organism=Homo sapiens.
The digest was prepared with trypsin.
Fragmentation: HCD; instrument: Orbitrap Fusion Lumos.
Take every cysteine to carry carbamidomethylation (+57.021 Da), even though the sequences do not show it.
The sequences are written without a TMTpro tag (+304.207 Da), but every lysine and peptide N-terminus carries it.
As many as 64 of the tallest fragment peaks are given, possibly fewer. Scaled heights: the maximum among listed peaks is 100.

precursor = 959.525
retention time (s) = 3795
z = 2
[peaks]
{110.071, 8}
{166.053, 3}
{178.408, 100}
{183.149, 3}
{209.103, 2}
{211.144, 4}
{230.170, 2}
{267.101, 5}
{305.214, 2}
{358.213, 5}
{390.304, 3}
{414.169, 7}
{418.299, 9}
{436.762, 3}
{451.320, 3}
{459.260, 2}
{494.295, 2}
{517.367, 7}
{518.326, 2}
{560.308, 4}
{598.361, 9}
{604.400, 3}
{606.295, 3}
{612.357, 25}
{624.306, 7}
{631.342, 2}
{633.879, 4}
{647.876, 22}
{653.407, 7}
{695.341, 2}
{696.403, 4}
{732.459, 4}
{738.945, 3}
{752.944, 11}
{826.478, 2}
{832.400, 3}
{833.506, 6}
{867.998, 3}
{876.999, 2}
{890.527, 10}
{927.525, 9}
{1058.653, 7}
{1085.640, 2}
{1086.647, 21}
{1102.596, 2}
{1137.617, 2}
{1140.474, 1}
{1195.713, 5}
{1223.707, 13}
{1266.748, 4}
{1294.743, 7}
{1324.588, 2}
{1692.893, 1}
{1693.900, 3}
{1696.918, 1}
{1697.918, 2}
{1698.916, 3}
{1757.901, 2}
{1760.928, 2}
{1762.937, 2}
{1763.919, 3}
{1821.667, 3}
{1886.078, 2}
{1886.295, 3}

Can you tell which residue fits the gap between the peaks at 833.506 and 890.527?
The separation is 57.021, consistent with glycine (G) at residue mass 57.021.

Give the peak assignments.
110.071 Imm-H | 166.053 y1 | 183.149 internal-PI-CO | 209.103 internal-HA | 211.144 internal-PI | 267.101 y2 | 305.214 whole tag | 358.213 internal-PIF | 390.304 a1 | 414.169 y3 | 418.299 b1 | 459.260 internal-PIFT | 517.367 b2 | 560.308 y5-CH4SO | 604.400 b3 | 606.295 y5-H2O | 612.357 b9^2+ | 624.306 y5 | 631.342 y6-CH4SO | 647.876 b10^2+ | 695.341 y6 | 696.403 b11^2+ | 732.459 b4 | 752.944 b12^2+ | 826.478 b13^2+ | 832.400 y7 | 833.506 b5 | 867.998 b14-H2O^2+ | 876.999 b14^2+ | 890.527 b6 | 927.525 p-CH4SO^2+ | 1058.653 a8 | 1086.647 b8 | 1195.713 a9 | 1223.707 b9 | 1266.748 a10 | 1294.743 b10

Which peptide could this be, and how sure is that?
LVSQTGPVHAPIFTM[Oxidation] - 99%

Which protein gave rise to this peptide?
Interleukin enhancer-binding factor 3 (ILF3, Q12906), residues 420 to 434.